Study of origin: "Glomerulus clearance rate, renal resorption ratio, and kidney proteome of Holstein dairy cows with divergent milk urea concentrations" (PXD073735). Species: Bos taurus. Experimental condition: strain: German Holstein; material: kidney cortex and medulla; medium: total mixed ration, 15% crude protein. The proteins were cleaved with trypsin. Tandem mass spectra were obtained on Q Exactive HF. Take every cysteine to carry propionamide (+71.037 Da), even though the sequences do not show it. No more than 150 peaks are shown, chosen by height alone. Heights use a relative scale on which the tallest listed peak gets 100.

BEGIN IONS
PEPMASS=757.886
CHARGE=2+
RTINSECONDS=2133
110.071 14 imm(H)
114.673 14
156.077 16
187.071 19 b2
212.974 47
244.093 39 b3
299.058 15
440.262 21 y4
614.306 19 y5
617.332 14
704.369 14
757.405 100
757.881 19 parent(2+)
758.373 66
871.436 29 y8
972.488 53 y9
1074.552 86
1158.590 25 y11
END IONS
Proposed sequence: GEGLSVTGTVCHVGK
Reliability: high
Modified residues: only the fixed ones; Formula: C63H107N19O22S; Calculated monoisotopic mass: 1513.7559 Da; Intensity explained: 39%; Cleavages seen: 7 of 14; Source protein: Dehydrogenase/reductase SDR family member 4 (DHRS4, Q8SPU8); Location: 79-93; Species: Bos taurus; Neutral mass: 1513.757 Da; Stretches of unproven order: G1-E2, S5-V6, G8-V10, H12-K15